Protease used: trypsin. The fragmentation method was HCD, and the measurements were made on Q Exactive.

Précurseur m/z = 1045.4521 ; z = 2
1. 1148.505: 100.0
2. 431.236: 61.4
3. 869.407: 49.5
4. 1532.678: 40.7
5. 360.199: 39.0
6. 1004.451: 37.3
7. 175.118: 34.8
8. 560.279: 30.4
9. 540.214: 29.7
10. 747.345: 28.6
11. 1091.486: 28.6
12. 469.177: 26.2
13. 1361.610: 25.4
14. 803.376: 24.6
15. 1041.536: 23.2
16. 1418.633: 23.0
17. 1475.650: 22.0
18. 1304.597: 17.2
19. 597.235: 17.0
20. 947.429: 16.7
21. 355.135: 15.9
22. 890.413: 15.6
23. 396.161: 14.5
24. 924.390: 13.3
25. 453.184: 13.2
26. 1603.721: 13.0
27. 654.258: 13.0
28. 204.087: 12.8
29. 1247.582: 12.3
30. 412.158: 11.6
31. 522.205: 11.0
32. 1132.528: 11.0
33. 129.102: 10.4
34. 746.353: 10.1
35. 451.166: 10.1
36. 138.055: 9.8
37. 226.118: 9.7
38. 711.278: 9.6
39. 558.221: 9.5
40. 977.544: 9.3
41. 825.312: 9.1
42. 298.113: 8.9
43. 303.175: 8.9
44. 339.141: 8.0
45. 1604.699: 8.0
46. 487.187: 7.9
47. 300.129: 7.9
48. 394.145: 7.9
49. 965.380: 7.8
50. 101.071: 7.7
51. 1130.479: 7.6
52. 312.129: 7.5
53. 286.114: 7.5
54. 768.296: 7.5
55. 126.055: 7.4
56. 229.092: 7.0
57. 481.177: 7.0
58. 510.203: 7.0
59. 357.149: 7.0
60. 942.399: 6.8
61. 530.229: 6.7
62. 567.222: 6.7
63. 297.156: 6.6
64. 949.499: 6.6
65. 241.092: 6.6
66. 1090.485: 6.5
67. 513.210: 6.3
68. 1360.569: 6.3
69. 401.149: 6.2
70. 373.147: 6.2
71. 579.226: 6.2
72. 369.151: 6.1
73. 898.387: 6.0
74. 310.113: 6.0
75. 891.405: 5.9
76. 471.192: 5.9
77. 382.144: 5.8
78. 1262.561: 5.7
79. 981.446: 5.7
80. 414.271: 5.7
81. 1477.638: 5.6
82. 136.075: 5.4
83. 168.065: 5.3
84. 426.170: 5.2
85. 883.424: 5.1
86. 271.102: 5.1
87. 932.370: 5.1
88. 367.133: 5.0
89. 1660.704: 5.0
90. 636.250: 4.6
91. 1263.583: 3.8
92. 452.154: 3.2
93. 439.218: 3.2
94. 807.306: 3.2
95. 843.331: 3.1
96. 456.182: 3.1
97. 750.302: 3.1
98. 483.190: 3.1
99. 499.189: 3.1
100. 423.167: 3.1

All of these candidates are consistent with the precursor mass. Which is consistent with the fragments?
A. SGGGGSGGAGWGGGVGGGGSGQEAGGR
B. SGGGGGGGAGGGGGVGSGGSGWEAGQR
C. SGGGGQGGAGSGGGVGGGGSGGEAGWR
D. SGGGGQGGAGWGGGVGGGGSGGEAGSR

Answer: B
Looking at matched b and y ions, we get 2 for A, 24 for B, 3 for C and 4 for D.

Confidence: high
Assigned peaks:
175.12  y1
303.18  y2
360.20  y3
431.24  y4
560.28  y5
746.35  y6
803.38  y7
890.41  y8
947.43  y9
1004.45  y10
1091.49  y11
1148.51  y12
1247.58  y13
1304.60  y14
1361.61  y15
1418.63  y16
1475.65  y17
1532.68  y18
1603.72  y19
373.15  b6
487.19  b8
558.22  b9
843.33  b14
942.40  b15
1130.48  y12-H2O
241.09  b4-H2O
298.11  b5-H2O
355.14  b6-H2O
412.16  b7-H2O
469.18  b8-H2O
540.21  b9-H2O
597.24  b10-H2O
654.26  b11-H2O
711.28  b12-H2O
768.30  b13-H2O
825.31  b14-H2O
924.39  b15-H2O
530.23  a9
229.09  int. GGGG
101.07  Q immonium